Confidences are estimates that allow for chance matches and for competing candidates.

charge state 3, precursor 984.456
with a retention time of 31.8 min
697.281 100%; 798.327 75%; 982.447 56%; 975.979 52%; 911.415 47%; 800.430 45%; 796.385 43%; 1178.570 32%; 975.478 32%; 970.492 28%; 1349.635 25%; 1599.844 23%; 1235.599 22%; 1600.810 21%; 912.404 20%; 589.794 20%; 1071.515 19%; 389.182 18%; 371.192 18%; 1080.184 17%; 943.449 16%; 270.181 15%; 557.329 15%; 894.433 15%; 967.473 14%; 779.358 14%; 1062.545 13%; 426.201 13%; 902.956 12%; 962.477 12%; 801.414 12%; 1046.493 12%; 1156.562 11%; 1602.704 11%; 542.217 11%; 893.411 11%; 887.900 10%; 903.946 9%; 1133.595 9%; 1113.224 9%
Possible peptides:
1. AAIDPDNVFGASNC[+57.0215]GINGPVALTPDEEAH (very likely)
Modifications: carbamidomethylation on C14; Molecular formula: C125H191N35O46S; Source protein: Oxidase, FAD binding (MXAN_1676, Q1DBP5); Taxon: Myxococcus xanthus; Precursor neutral mass: 2950.346 Da; Order not shown by the fragments: A1-D4, P5-V8, G10-A11, S12-I16, P19-V20, P24-H29
Marked peaks: 371.192 [b4], 426.201 [PDNV internal], 589.794 [y11(2+)], 697.281 [y6], 779.358 [b8-NH3], 796.385 [b8], 798.327 [y7], 893.411 [y8-H2O], 911.415 [y8], 943.449 [b9], 982.447 [y9], 1071.515 [b11], 1178.570 [y11], 1235.599 [y12], 1349.635 [y13], 1602.704 [b16]

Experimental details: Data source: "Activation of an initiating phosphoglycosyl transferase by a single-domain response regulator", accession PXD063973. This one is from Myxococcus xanthus DK 1622. The sample: strain: DK1622 background; material: cells. Protease for the digest: trypsin. Measured on Orbitrap Exploris 480 (HCD).